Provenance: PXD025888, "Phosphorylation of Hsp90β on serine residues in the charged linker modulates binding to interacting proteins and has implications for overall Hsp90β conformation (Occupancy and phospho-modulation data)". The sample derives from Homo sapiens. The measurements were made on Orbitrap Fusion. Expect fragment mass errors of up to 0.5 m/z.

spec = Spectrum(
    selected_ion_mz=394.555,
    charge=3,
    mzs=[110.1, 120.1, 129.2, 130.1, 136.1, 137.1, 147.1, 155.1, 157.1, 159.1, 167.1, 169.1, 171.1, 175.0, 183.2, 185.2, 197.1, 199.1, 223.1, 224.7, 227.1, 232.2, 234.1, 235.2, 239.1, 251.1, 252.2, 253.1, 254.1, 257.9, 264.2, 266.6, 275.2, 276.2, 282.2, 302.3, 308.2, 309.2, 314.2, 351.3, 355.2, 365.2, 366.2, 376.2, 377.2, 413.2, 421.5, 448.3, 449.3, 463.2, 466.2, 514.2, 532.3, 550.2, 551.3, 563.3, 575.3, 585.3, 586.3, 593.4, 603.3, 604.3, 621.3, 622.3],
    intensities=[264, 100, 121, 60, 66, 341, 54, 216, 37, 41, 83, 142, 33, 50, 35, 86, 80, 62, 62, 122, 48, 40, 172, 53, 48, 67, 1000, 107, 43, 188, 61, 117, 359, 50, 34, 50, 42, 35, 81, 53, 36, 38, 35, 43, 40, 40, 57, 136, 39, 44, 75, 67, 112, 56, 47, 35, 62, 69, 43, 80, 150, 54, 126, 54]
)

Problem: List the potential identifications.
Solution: HHTSSAIPVPK[Label:13C(6)15N(2)] (prob. 0.99)

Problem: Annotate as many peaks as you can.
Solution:
immonium H: 110.1
y1-H2O+: 137.1
y1+: 155.1
y4++: 224.7
y2-H2O+: 234.1
y2+: 252.2
b2+: 275.2
y3+: 351.3
b3+: 376.2
y4+: 448.3
y4+ iso1: 449.3
b4+: 463.2
b5-H2O+: 532.3
b5+: 550.2
b6-H2O+: 603.3
b6-H2O+ iso1: 604.3
b6+: 621.3
b6+ iso1: 622.3

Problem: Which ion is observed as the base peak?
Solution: m/z: 252.2 | Ion: y2+ | Description: the last 2 residues (PK), charge 1+

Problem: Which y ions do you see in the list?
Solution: y1, y2, y3 and y4.

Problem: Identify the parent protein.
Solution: UV radiation resistance-associated gene protein (UVRAG, Q9P2Y5), residues 469 to 479.

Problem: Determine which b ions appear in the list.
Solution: b2, b3, b4, b5 and b6.